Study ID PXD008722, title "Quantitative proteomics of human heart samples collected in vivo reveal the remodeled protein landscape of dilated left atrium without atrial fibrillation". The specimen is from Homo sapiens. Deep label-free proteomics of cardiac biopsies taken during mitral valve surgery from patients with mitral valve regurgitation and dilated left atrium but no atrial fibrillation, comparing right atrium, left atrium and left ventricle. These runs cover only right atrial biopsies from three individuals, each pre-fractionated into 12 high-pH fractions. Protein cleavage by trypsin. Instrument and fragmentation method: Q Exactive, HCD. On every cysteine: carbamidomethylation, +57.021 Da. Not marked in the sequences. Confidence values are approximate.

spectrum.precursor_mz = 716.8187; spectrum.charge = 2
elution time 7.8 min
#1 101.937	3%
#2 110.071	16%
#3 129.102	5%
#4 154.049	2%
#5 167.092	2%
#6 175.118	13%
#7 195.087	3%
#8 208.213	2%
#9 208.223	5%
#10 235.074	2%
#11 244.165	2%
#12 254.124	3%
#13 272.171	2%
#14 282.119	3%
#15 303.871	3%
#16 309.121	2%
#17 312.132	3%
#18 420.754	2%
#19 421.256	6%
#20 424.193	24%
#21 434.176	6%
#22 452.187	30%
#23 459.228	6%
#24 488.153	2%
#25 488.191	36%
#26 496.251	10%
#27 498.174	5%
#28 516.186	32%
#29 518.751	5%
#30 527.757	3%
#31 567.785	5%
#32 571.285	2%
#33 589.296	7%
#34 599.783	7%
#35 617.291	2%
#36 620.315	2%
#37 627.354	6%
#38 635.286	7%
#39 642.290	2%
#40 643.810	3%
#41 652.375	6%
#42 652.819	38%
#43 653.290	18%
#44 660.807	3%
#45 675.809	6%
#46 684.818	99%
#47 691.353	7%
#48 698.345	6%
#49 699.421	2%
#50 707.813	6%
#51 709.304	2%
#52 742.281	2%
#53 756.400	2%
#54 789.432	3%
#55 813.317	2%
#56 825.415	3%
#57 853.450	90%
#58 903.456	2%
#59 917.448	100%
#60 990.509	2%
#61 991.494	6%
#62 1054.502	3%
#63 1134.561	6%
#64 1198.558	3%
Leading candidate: SM(+15.99)SGHPEAAQM(+15.99)VR
Est. probability: 0.99
Lower-ranked matches: -
PTMs: oxidation on M2 and oxidation on M11
Intensity explained: 71%
Backbone bonds with an ion: 6 of 12
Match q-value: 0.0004
Protein's organism: Homo sapiens
Order not shown by the fragments: S1-M2, S3-G4, P6-E7, A9-V12
Assignments:
#1 101.937	3% <n/a>
#2 110.071	16% <immonium H>
#3 129.102	5% <n/a>
#4 154.049	2% <n/a>
#5 167.092	2% <n/a>
#6 175.118	13% <y1>
#7 195.087	3% <n/a>
#8 208.213	2% <n/a>
#9 208.223	5% <n/a>
#10 235.074	2% <b2>
#11 244.165	2% <n/a>
#12 254.124	3% <n/a>
#13 272.171	2% <n/a>
#14 282.119	3% <internal SGH>
#15 303.871	3% <n/a>
#16 309.121	2% <n/a>
#17 312.132	3% <n/a>
#18 420.754	2% <n/a>
#19 421.256	6% <n/a>
#20 424.193	24% <n/a>
#21 434.176	6% <n/a>
#22 452.187	30% <b5-CH4SO>
#23 459.228	6% <y8^2>
#24 488.153	2% <n/a>
#25 488.191	36% <a5>
#26 496.251	10% <n/a>
#27 498.174	5% <b5-H2O>
#28 516.186	32% <b5>
#29 518.751	5% <y9-H2O^2>
#30 527.757	3% <y9^2>
#31 567.785	5% <y11-CH4SO^2>
#32 571.285	2% <n/a>
#33 589.296	7% <n/a>
#34 599.783	7% <y11^2>
#35 617.291	2% <n/a>
#36 620.315	2% <y5>
#37 627.354	6% <y6-CH4SO>
#38 635.286	7% <n/a>
#39 642.290	2% <n/a>
#40 643.810	3% <n/a>
#41 652.375	6% <n/a>
#42 652.819	38% <n/a>
#43 653.290	18% <n/a>
#44 660.807	3% <n/a>
#45 675.809	6% <n/a>
#46 684.818	99% <prec-CH4SO^2>
#47 691.353	7% <y6>
#48 698.345	6% <n/a>
#49 699.421	2% <n/a>
#50 707.813	6% <prec-H2O^2>
#51 709.304	2% <n/a>
#52 742.281	2% <b7>
#53 756.400	2% <y7-CH4SO>
#54 789.432	3% <n/a>
#55 813.317	2% <b8>
#56 825.415	3% <n/a>
#57 853.450	90% <y8-CH4SO>
#58 903.456	2% <n/a>
#59 917.448	100% <y8>
#60 990.509	2% <y9-CH4SO>
#61 991.494	6% <n/a>
#62 1054.502	3% <y9>
#63 1134.561	6% <y11-CH4SO>
#64 1198.558	3% <y11>